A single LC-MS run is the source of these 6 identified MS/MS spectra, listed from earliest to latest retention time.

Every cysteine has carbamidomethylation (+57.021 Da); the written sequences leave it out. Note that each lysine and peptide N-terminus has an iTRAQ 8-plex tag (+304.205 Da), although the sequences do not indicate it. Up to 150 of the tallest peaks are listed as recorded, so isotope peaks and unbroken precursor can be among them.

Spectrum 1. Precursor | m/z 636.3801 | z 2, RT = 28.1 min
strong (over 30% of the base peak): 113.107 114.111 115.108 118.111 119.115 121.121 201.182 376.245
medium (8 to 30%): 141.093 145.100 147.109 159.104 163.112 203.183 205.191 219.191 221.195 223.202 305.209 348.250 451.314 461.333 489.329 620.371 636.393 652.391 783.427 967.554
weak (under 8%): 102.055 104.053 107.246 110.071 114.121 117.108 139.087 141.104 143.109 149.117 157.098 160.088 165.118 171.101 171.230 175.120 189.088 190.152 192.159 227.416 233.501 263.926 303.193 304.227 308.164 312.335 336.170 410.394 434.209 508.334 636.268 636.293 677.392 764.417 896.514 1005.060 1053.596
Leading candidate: AIMGSGK
Confidence: confident, 99%
Other contenders: none in contention
Monoisotopic mass: 1270.7529 Da | Error: -5.7 ppm | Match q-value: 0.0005 | Taxon: Capra hircus | Precursor neutral mass: 1270.746 Da | Order not shown by the fragments: none
Peaks accounted for: 451.314 y1 | 508.334 y2 | 652.391 y4 | 783.427 y5 | 896.514 y6 | 376.245 b1 | 489.329 b2 | 620.371 b3 | 677.392 b4 | 764.417 b5 | 348.250 a1 | 461.333 a2 | 104.053 M immonium | 305.209 whole tag | 113.107 tag reporter | 114.111 tag reporter | 114.121 tag reporter | 115.108 tag reporter | 117.108 tag reporter | 118.111 tag reporter | 119.115 tag reporter | 121.121 tag reporter

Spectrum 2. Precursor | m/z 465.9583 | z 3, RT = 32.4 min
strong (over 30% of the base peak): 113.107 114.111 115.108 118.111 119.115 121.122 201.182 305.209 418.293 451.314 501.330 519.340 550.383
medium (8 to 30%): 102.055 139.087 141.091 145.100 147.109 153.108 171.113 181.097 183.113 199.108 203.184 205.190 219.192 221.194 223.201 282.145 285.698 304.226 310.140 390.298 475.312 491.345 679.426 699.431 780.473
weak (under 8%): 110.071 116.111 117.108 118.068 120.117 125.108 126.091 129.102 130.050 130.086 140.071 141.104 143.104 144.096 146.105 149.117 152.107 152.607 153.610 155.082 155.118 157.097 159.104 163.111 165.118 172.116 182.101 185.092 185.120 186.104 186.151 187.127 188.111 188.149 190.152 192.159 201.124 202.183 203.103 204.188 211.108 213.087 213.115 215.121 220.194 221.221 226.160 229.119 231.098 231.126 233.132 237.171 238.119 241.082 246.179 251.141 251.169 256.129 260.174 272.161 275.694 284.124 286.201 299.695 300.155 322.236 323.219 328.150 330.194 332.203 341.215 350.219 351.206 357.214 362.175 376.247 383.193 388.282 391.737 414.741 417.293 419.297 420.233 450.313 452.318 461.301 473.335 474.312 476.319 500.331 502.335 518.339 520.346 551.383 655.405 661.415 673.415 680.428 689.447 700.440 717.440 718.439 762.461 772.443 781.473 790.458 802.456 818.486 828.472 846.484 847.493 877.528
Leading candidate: LTPTEVK
Confidence: confident, 99%
Other contenders: none in contention
Monoisotopic mass: 1394.8594 Da | Error: -4.6 ppm | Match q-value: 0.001 | Precursor neutral mass: 1394.853 Da | Order not shown by the fragments: none
Peaks accounted for: 451.314 y1 | 226.160 y1++ | 550.383 y2 | 275.694 y2++ | 679.426 y3 | 780.473 y4 | 877.528 y5 | 418.293 b1 | 519.340 b2 | 717.440 b4 | 846.484 b5 | 661.415 y3-H2O | 762.461 y4-H2O | 501.330 b2-H2O | 699.431 b4-H2O | 828.472 b5-H2O | 390.298 a1 | 491.345 a2 | 689.447 a4 | 818.486 a5 | 171.113 int TP-CO | 181.097 int TP-H2O | 199.108 int TP | 201.124 int EV-CO | 203.103 int TE-CO | 211.108 int EV-H2O | 213.087 int TE-H2O | 229.119 int EV | 231.098 int TE | 282.145 int TPT-H2O | 300.155 int TPT | 310.140 int PTE-H2O | 328.150 int PTE | 102.055 E immonium | 305.209 whole tag | 113.107 tag reporter | 114.111 tag reporter | 115.108 tag reporter | 116.111 tag reporter | 117.108 tag reporter | 118.111 tag reporter | 119.115 tag reporter | 120.117 tag reporter | 121.122 tag reporter | 172.116 int TP-CO isotope | 182.101 int TP-H2O isotope | 419.297 b1 isotope | 452.318 y1 isotope | 502.335 b2-H2O isotope | 520.346 b2 isotope | 551.383 y2 isotope | 680.428 y3 isotope | 700.440 b4-H2O isotope | 718.439 b4 isotope | 781.473 y4 isotope | 847.493 b5 isotope

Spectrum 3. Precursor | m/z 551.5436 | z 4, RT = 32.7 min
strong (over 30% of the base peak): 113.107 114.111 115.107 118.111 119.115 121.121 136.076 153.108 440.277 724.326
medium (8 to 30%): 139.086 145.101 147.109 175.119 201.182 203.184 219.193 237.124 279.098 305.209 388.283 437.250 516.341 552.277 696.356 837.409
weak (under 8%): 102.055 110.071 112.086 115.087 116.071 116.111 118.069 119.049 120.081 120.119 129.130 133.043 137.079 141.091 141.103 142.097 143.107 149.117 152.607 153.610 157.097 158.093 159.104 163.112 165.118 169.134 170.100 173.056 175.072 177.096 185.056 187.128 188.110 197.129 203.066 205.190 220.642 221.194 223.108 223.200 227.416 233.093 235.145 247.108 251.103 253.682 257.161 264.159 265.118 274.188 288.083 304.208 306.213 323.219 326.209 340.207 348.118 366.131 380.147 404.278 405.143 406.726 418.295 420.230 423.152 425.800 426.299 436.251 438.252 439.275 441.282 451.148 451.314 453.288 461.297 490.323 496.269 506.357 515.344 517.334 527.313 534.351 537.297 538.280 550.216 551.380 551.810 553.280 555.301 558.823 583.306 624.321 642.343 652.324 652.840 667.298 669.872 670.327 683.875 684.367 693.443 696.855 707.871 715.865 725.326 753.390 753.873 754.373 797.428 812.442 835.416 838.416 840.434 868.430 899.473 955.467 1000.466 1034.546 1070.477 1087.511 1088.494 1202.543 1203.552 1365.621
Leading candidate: KTYDSYLGDDYVR
Confidence: confident, 99%
Other contenders: none in contention
Monoisotopic mass: 2202.1418 Da | Error: +1.6 ppm | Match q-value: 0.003 | Precursor neutral mass: 2202.145 Da | Order not shown by the fragments: K1-T2
Peaks accounted for: 175.119 y1 | 274.188 y2 | 437.250 y3 | 667.298 y5 | 724.326 y6 | 837.409 y7 | 1000.466 y8 | 1087.511 y9 | 1202.543 y10 | 1365.621 y11 | 558.823 b4++ | 683.875 b6++ | 158.093 y1-NH3 | 257.161 y2-NH3 | 420.230 y3-NH3 | 1070.477 y9-NH3 | 288.083 int GDD | 348.118 int YDS-H2O | 366.131 int YDS | 380.147 int TYD | 451.148 int GDDY | 112.086 R-NH3 immonium | 136.076 Y immonium | 113.107 tag reporter | 114.111 tag reporter | 115.107 tag reporter | 116.111 tag reporter | 118.111 tag reporter | 119.115 tag reporter | 120.119 tag reporter | 121.121 tag reporter | 137.079 Y immonium isotope | 438.252 y3 isotope | 725.326 y6 isotope | 838.416 y7 isotope | 1203.552 y10 isotope

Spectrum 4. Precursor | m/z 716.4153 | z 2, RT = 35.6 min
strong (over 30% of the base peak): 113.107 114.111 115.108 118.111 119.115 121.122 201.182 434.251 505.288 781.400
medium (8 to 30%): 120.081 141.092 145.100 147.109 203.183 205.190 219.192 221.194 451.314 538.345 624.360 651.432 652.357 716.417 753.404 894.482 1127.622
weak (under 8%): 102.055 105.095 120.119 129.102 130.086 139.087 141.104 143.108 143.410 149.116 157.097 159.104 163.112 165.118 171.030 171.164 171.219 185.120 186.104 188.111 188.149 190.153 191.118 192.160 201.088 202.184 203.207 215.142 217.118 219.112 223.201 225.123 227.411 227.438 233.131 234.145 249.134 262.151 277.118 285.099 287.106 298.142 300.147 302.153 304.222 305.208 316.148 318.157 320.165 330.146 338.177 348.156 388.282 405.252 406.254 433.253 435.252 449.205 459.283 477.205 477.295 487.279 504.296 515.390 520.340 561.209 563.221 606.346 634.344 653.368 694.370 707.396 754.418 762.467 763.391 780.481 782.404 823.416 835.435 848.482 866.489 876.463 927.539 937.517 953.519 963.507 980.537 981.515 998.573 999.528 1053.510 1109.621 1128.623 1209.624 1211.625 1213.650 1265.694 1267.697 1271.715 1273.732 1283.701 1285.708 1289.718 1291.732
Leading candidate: EAFEISK
Confidence: confident, 99%
Other contenders: none in contention
Monoisotopic mass: 1430.8231 Da | Error: -4.9 ppm | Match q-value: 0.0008 | Precursor neutral mass: 1430.816 Da | Order not shown by the fragments: none
Peaks accounted for: 451.314 y1 | 538.345 y2 | 651.432 y3 | 780.481 y4 | 927.539 y5 | 998.573 y6 | 434.251 b1 | 505.288 b2 | 652.357 b3 | 781.400 b4 | 894.482 b5 | 981.515 b6 | 520.340 y2-H2O | 762.467 y4-H2O | 487.279 b2-H2O | 634.344 b3-H2O | 763.391 b4-H2O | 876.463 b5-H2O | 963.507 b6-H2O | 406.254 a1 | 477.295 a2 | 624.360 a3 | 753.404 a4 | 866.489 a5 | 953.519 a6 | 716.417 p++ | 191.118 int AF-CO | 219.112 int AF | 277.118 int FE | 102.055 E immonium | 113.107 tag reporter | 114.111 tag reporter | 115.108 tag reporter | 118.111 tag reporter | 119.115 tag reporter | 120.119 tag reporter | 121.122 tag reporter | 435.252 b1 isotope | 782.404 b4 isotope

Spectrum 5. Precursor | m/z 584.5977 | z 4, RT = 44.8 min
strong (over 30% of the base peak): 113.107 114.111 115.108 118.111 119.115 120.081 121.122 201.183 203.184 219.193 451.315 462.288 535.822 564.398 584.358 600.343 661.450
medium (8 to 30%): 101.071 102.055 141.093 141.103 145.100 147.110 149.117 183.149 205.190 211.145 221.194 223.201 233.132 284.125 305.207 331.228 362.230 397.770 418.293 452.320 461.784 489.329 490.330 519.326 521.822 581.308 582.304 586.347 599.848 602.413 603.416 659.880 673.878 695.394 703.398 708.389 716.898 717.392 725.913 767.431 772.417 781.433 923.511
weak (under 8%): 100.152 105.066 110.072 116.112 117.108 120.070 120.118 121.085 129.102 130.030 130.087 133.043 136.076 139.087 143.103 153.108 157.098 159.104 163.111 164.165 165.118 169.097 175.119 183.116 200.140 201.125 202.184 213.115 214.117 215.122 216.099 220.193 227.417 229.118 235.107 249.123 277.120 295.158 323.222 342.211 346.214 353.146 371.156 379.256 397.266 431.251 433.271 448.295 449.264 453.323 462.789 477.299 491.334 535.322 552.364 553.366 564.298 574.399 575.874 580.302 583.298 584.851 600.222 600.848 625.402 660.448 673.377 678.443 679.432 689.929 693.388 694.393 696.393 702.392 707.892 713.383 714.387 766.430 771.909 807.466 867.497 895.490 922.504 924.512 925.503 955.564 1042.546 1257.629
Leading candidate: GKEFEFSQLPLK
Confidence: confident, 99%
Other contenders: none in contention
Monoisotopic mass: 2334.3715 Da | Error: -4.2 ppm | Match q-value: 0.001 | Precursor neutral mass: 2334.362 Da | Order not shown by the fragments: Q8-L9
Peaks accounted for: 451.315 y1 | 564.398 y2 | 661.450 y3 | 331.228 y3++ | 362.230 b1 | 397.770 b2++ | 462.288 b3++ | 535.822 b4++ | 600.343 b5++ | 673.878 b6++ | 717.392 b7++ | 379.256 y4-NH3++ | 708.389 b7-H2O++ | 772.417 b8-H2O++ | 101.071 Q immonium | 102.055 E immonium | 113.107 tag reporter | 114.111 tag reporter | 115.108 tag reporter | 116.112 tag reporter | 117.108 tag reporter | 118.111 tag reporter | 119.115 tag reporter | 120.118 tag reporter | 121.122 tag reporter | 452.320 y1 isotope | 453.323 y1 2nd isotope | 462.789 b3++ isotope | 600.848 b5++ isotope

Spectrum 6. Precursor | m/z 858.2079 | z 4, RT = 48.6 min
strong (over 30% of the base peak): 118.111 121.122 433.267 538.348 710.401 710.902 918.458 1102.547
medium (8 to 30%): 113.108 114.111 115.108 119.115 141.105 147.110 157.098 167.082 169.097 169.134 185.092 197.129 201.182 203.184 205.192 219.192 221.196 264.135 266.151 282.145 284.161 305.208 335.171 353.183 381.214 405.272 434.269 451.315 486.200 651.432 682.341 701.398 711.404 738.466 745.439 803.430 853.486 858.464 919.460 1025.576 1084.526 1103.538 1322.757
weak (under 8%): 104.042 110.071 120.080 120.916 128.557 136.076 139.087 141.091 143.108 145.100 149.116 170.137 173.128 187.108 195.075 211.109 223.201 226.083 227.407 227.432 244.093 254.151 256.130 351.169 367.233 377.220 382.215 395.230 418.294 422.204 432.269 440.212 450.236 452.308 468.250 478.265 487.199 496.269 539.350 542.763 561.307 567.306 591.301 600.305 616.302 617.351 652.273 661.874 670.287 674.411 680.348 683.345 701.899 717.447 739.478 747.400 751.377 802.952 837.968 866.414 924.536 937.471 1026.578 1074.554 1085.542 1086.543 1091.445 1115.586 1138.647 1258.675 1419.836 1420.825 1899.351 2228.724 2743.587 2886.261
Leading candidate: QPSWDPSPVSSSVPAPSPPSITADSLSK
Confidence: confident, 99%
Other contenders: none in contention
Monoisotopic mass: 3428.7925 Da | Error: +2.9 ppm | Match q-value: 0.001 | Taxon: Capra hircus | Precursor neutral mass: 3428.802 Da | Order not shown by the fragments: P2-S3, P6-S7, P8-P14, A15-S17, P19-S20
Peaks accounted for: 451.315 y1 | 538.348 y2 | 651.432 y3 | 738.466 y4 | 853.486 y5 | 924.536 y6 | 1025.576 y7 | 1138.647 y8 | 1322.757 y10 | 661.874 y10++ | 710.401 y11++ | 837.968 y14++ | 433.267 b1 | 617.351 b3 | 803.430 b4 | 918.458 b5 | 1102.547 b7 | 701.398 y11-H2O++ | 1084.526 b7-H2O | 405.272 a1 | 1074.554 a7 | 157.098 int PS-CO | 167.082 int PS-H2O | 169.097 int PA | 169.134 int PV-CO | 185.092 int PS | 187.108 int VS | 197.129 int PV | 256.130 int APS | 264.135 int PSP-H2O | 266.151 int PAP | 282.145 int PSP | 284.161 int SPV | 353.183 int PAPS | 381.214 int PSPV | 395.230 int PPSI | 450.236 int PAPSP | 486.200 int PSWD | 305.208 whole tag | 113.108 tag reporter | 114.111 tag reporter | 115.108 tag reporter | 118.111 tag reporter | 119.115 tag reporter | 121.122 tag reporter | 170.137 int PV-CO isotope | 382.215 int PSPV isotope | 434.269 b1 isotope | 487.199 int PSWD isotope | 539.350 y2 isotope | 701.899 y11-H2O++ isotope | 710.902 y11++ isotope | 711.404 y11++ 2nd isotope | 919.460 b5 isotope | 1026.578 y7 isotope

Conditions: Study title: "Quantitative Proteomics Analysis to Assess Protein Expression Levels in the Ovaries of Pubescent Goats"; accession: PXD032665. The sample is from Capra hircus. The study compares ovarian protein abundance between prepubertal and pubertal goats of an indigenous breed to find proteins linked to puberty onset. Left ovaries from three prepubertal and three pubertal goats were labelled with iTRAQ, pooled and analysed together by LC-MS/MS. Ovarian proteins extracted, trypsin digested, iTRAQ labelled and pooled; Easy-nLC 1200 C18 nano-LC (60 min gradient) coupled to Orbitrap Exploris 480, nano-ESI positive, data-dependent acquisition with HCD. The peptides result from digestion with trypsin.